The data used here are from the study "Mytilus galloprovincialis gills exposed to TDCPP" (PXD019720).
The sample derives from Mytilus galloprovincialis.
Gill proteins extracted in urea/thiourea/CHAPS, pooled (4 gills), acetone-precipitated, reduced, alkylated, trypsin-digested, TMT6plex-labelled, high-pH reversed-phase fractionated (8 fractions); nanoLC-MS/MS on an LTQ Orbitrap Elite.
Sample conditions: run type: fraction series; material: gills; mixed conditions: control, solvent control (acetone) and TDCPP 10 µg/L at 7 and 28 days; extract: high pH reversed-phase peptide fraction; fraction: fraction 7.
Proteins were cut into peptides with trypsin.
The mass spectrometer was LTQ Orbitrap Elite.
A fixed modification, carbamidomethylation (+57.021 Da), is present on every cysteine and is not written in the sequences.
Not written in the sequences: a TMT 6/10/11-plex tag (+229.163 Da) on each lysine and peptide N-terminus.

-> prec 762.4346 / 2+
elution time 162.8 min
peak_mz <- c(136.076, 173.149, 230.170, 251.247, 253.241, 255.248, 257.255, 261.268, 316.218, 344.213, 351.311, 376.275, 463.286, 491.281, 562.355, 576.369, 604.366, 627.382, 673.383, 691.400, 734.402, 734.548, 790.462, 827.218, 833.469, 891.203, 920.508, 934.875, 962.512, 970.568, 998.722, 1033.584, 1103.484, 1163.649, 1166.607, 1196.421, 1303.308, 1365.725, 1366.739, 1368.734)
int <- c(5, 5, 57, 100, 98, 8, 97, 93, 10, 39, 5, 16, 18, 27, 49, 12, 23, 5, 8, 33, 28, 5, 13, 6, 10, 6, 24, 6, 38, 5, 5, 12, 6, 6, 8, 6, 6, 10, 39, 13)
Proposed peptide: NFLSVGDWK [0.99]
PTMs: only the fixed ones; Intensity explained: 43%; Source protein: Dynein intermediate chain 2, axonemal (MGAL_10B003073, A0A8B6HJV7); Protein positions: 378-386; Neutral mass: 1522.855 Da; Stretches of unproven order: G6-D7
Annotation:
whole tag	230.170
y2	562.355
b1	344.213
b7	962.512
b4	691.400
y4	734.402
b2	491.281
y6	920.508
b3	604.366
a2	463.286
y1	376.275
b5	790.462
y7	1033.584
a3	576.369
a1	316.218
y5	833.469
b4-H2O	673.383